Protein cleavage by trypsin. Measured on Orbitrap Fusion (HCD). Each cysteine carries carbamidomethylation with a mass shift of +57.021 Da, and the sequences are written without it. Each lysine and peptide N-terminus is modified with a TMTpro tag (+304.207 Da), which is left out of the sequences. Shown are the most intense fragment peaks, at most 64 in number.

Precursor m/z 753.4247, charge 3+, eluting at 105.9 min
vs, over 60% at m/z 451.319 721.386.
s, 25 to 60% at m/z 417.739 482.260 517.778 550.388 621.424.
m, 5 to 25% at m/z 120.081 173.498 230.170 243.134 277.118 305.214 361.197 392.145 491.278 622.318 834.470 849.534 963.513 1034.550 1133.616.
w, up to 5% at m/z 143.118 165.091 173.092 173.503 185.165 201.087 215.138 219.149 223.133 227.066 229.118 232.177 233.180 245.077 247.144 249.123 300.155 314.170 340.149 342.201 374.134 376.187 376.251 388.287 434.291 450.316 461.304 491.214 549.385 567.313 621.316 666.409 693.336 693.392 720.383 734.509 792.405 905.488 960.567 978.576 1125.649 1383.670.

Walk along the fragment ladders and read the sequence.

Taking the precursor at m/z 753.4247 with its charge of 3+, we get a neutral mass of 2257.252 Da.

y fragments, read from the C-terminus, starting with one water and one proton (19.018):
y1 451.319: +432.301 = K(+304.21)
y2 550.388: +99.069 = V
y3 621.424: +71.036 = A
y4 734.509: +113.085 = L/I
y5 849.534: +115.025 = D
y6 978.576: +129.042 = E
y7 1125.649: +147.073 = F
Gap between the last y ion and the whole peptide (MH+): 1132.61 = residues left unassigned

b ladder, read from the N-terminal end, beginning with a proton (1.007):
b1 376.251: +375.244 = A with the terminal +304.21
b2 491.278: +115.027 = D
b3 622.318: +131.040 = M
b4 721.386: +99.068 = V
b5 834.470: +113.084 = L/I
b6 963.513: +129.043 = E
b7 1034.550: +71.037 = A
b8 1133.616: +99.066 = V

Peptide: ADMVIEAVFEDLAVK | calculated mass: 2257.253 Da. Note that the steps do not separate L from I.

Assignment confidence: 0.99
Assignments: imm F (120.081) | internal EA-CO (173.092) | internal EA (201.087) | internal IE-CO (215.138) | internal VF-CO (219.149) | internal ED-H2O (227.066) | internal DL (229.118) | internal IE (243.134) | internal ED (245.077) | internal VF (247.144) | internal FE-CO (249.123) | internal FE (277.118) | internal EAV (300.155) | tag ion (305.214) | internal IEA (314.170) | internal VIE (342.201) | internal FED-H2O (374.134) | internal VFE (376.187) | b1 (376.251) | internal FED (392.145) | y1-NH3 (434.291) | y1 (451.319) | internal VFED (491.214) | b2 (491.278) | y2 (550.388) | y3 (621.424) | b3 (622.318) | a4 (693.392) | b4 (721.386) | y4 (734.509) | b5 (834.470) | y5 (849.534) | y6-H2O (960.567) | b6 (963.513) | y6 (978.576) | b7 (1034.550) | y7 (1125.649) | b8 (1133.616)